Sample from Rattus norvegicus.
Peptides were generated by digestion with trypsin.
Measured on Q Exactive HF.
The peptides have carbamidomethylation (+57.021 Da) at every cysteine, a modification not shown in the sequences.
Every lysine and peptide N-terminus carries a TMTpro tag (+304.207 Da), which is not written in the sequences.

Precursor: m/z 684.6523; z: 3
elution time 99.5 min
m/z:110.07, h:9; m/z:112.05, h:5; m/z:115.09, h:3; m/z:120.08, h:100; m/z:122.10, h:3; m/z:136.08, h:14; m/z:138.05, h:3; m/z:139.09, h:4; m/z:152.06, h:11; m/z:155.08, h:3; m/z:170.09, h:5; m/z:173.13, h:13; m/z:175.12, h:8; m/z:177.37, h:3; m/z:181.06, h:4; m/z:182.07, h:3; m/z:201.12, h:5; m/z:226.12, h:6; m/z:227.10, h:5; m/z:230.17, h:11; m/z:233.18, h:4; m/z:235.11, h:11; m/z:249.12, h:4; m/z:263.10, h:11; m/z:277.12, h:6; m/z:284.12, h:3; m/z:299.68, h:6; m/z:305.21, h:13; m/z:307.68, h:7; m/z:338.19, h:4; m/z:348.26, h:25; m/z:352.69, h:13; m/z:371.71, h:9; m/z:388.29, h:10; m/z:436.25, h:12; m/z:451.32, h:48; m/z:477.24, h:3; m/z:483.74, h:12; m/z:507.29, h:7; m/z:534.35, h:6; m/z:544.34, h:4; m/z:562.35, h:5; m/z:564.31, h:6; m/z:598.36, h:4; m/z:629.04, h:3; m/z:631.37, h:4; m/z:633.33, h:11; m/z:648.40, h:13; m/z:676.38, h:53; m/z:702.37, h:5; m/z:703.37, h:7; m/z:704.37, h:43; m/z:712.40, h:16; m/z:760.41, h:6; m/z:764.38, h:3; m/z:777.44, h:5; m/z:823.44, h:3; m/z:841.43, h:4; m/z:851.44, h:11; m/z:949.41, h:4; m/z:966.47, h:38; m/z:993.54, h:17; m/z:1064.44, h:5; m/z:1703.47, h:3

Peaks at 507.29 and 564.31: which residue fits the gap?
Subtraction gives 57.02, which matches the residue mass of glycine (G) (57.02).

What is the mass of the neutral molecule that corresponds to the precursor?
2050.935 Da, the result of (m/z minus 1.00728) times 3.

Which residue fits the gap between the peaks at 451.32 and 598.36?
Here the gap is 147.04, a match for methionine (M) with oxidation with its residue mass of 147.04.

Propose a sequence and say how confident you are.
MAGS[Phospho]AFDFENM[Oxidation]K
Assignment confidence: 0.99

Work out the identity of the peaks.
y(1): 451.32
y(2): 598.36
y(2)^2: 299.68
y(3): 712.40
y(4): 841.43
b(1): 436.25
b(2): 507.29
b(3): 564.31
b(6): 949.41
b(7): 1064.44
y(2)-CH4SO: 534.35
y(3)-CH4SO: 648.40
y(4)-CH4SO: 777.44
b(4)-H3PO4: 633.33
b(5)-H3PO4: 704.37
b(6)-H3PO4: 851.44
b(7)-H3PO4: 966.47
internal FD-CO: 235.11
internal FE-CO: 249.12
internal FD: 263.10
internal FE: 277.12
F immonium: 120.08
intact tag: 305.21

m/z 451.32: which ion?
m/z 451.32 represents y(1), namely the last residue (K), charge 1+.

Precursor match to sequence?
The calculated m/z equals 684.6536; accordingly, the error equals -1.9 ppm.

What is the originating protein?
Rab GDP dissociation inhibitor alpha (Gdi1, P50398), residues 424 to 435.

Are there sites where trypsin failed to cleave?
Count: 0.